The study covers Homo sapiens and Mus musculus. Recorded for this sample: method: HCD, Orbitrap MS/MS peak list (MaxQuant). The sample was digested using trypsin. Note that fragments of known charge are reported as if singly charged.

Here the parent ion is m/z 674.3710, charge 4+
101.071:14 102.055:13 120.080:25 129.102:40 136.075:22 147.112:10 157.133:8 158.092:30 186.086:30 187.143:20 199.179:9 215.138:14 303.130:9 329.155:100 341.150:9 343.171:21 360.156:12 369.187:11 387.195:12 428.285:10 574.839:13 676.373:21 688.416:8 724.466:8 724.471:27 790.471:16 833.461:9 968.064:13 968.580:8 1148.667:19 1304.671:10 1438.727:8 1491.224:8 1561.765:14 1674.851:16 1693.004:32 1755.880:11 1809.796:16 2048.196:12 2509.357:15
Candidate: NAAENM[Oxidation]LEILGFKVPQAQPAKPALK
Confidence: strong
Other contenders: none in contention
Modifications: oxidation on M6 | Monoisotopic mass: 2693.4575 Da | Precursor error: -1.0 ppm | Explained intensity: 47% | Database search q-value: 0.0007 | From protein: Double-stranded RNA-binding protein Staufen homolog 1 (Stau1, Q9Z108) | Residues: 253-277 | Precursor neutral mass: 2693.455 Da | Residues whose order the peaks leave open: N1-A2, A3-M6, E8-I9, G11-F12, K13-V14, P15-Q18, P19-K21, P22-L24
Peak labels:
101.071: Q immonium
102.055: E immonium
120.080: F immonium
129.102: y1-H2O
147.112: y1
158.092: a2
186.086: b2
428.285: y4
574.839: y11^2
688.416: y13^2
724.471: y7
790.471: y15^2
968.064: y18^2
1148.667: y11
1693.004: y16
2048.196: y19
2509.357: y23